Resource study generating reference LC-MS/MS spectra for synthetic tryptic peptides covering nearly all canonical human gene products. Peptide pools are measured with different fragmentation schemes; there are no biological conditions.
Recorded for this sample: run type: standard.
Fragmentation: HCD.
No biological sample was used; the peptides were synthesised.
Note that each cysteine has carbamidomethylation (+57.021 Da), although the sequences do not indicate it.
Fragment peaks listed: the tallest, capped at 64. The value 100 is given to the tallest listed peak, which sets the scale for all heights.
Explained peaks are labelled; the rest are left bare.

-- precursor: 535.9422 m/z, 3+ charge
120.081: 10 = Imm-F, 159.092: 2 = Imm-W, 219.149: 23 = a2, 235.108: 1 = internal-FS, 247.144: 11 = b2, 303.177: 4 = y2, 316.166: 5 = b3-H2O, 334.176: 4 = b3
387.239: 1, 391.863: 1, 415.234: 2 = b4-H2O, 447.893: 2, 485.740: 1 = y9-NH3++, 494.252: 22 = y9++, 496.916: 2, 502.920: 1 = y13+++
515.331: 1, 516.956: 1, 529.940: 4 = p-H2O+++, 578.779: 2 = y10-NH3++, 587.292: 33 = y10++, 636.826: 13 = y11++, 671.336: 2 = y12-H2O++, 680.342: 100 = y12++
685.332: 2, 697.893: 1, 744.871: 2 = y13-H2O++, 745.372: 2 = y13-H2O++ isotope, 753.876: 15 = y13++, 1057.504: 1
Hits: {"VFSVWPSGARSEQR": 0.90}
Mods: none
Molecular formula: C71H108N22O21
Monoisotopic mass: 1604.8059 Da
Observed mass: 1604.805 Da